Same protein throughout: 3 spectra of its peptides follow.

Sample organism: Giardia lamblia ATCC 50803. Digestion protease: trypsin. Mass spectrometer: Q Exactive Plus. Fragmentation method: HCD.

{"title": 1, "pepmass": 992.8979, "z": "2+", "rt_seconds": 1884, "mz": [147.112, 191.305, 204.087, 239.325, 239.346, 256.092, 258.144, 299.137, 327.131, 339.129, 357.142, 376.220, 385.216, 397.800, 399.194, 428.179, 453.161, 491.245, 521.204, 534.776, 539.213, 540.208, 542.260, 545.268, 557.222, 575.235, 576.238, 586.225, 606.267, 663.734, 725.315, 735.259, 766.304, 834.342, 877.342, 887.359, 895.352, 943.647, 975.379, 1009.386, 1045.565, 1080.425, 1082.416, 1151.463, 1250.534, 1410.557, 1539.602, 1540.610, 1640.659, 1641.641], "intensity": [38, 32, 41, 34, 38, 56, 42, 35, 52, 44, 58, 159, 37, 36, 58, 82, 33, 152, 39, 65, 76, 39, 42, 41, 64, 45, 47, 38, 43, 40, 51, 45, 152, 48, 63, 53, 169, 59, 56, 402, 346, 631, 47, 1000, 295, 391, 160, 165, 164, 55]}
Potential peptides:
1) ADGTTEC(cam)VAANEC(cam)DDTQK: 0.99
Assignments: 147.112 y1+, 258.144 y2-NH3+, 327.131 b4-H2O+, 376.220 y3+, 428.179 b5-H2O+, 491.245 y4+, 557.222 b6-H2O+, 575.235 b6+, 576.238 y10++, 606.267 y5+, 735.259 b7+, 766.304 y6+, 834.342 b8+, 877.342 y7-H2O+, 887.359 b9-H2O+, 895.352 y7+, 1009.386 y8+, 1080.425 y9+, 1151.463 y10+, 1250.534 y11+, 1410.557 y12+, 1539.602 y13+, 1540.610 y13+ isotope, 1640.659 y14+

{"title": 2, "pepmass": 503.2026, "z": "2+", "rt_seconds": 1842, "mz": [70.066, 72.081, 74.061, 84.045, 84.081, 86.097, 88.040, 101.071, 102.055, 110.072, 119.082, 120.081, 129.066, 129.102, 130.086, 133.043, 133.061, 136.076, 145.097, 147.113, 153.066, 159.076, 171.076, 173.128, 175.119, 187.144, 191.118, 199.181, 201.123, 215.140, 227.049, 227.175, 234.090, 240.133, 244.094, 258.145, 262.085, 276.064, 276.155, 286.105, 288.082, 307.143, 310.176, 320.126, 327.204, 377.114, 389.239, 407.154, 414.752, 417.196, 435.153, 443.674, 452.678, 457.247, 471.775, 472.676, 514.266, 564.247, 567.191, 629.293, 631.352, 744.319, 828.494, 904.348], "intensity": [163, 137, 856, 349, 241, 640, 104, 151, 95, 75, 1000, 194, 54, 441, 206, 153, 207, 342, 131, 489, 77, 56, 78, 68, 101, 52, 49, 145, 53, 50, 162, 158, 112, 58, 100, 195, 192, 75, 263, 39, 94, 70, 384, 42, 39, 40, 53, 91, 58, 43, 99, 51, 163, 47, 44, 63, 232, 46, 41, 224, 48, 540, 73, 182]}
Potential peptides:
1) TC(cam)DDGFYK: 0.99
Assignments: 74.061 a1+, 84.081 K-NH3 immonium, 88.040 D immonium, 120.081 F immonium, 129.102 y1-H2O+, 130.086 y1-NH3+, 133.043 C(cam) immonium, 136.076 Y immonium, 147.113 y1+, 234.090 a2+, 262.085 b2+, 288.082 DDG internal, 310.176 y2+, 320.126 DGF internal, 377.114 b3+, 435.153 DDGF internal, 443.674 y7-H2O++, 452.678 y7++, 457.247 y3+, 514.266 y4+, 629.293 y5+, 744.319 y6+, 904.348 y7+

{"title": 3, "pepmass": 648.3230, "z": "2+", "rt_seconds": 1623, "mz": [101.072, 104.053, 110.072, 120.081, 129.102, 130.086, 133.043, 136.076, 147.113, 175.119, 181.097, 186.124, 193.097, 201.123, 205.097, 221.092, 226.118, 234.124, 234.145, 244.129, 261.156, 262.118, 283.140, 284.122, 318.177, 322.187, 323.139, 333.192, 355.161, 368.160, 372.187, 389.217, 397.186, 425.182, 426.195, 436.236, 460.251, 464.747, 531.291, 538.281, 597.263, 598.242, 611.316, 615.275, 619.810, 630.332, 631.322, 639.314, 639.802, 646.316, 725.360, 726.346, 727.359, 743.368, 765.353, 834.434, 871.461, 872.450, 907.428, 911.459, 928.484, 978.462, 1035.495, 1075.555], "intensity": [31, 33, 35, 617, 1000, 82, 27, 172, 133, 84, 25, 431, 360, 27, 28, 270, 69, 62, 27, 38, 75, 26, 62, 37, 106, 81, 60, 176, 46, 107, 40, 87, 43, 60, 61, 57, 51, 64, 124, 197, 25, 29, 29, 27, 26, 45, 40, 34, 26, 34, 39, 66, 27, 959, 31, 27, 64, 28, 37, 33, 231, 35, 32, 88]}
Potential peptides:
1) GYFGKPDAAAGNK: 0.99
Assignments: 120.081 F immonium, 129.102 y1-H2O+, 130.086 y1-NH3+, 136.076 Y immonium, 147.113 y1+, 186.124 GK internal, 193.097 a2+, 205.097 FG internal, 221.092 b2+, 244.129 y2-NH3+, 261.156 y2+, 284.122 PDA internal, 318.177 y3+, 333.192 FGK internal, 355.161 PDAA internal, 368.160 b3+, 372.187 y8++, 389.217 y4+, 397.186 a4+, 425.182 b4+, 426.195 PDAAA internal, 436.236 y9++, 460.251 y5+, 464.747 y10++, 531.291 y6+, 538.281 y11++, 619.810 y12++, 639.314 precursor-H2O++, 646.316 y7+, 725.360 y8-H2O+, 726.346 y8-NH3+, 743.368 y8+, 765.353 b7+, 871.461 y9+, 907.428 b9+, 911.459 y10-NH3+, 928.484 y10+, 978.462 b10+, 1035.495 b11+, 1075.555 y11+

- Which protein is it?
  VSP with INR (GL50803_0014586, A0A644F893, Giardia intestinalis).

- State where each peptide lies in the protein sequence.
  GYFGKPDAAAGNK (199-211), ADGTTECVAANECDDTQK (252-269), TCDDGFYK (416-423).

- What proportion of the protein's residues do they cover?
  That is 39 of 719 residues, so 5%.